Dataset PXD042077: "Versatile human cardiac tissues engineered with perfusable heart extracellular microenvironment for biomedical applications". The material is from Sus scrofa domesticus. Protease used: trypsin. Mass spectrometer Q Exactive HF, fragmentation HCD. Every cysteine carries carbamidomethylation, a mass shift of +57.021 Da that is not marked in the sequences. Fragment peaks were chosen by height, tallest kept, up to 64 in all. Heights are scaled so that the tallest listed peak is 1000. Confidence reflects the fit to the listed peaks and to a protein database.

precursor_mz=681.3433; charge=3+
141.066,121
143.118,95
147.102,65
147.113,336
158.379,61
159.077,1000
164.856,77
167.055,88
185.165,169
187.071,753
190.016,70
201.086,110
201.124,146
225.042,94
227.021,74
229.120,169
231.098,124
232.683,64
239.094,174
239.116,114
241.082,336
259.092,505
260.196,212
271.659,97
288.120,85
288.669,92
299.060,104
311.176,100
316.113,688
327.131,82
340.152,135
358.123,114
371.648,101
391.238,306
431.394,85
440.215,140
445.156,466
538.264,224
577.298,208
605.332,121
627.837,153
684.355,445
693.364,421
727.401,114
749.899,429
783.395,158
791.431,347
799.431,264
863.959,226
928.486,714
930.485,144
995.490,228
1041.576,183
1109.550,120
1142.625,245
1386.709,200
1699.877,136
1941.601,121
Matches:
1. DAEEVIS(fo)QTIHTIADMIK (probable)
Modified residues: formylation on S7 | Chemical formula: C87H144N22O32S | Matched intensity: 68% | Bonds covered: 13 of 17 | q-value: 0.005
Peak identities: 159.077 -> a2, 187.071 -> b2, 928.486 -> y8, 316.113 -> b3, 259.092 -> internal EE, 445.156 -> b4, 684.355 -> y12-H2O²⁺, 749.899 -> y13²⁺, 693.364 -> y12²⁺, 791.431 -> y7, 147.113 -> y1, 241.082 -> internal EE-H2O, 391.238 -> y3, 799.431 -> y14²⁺, 1142.625 -> y10, 863.959 -> y15²⁺, 260.196 -> y2, 577.298 -> y5, 1041.576 -> y9, 229.120 -> internal EV, 201.124 -> internal EV-CO, 231.098 -> internal EE-CO, 201.086 -> internal AE, 288.120 -> a3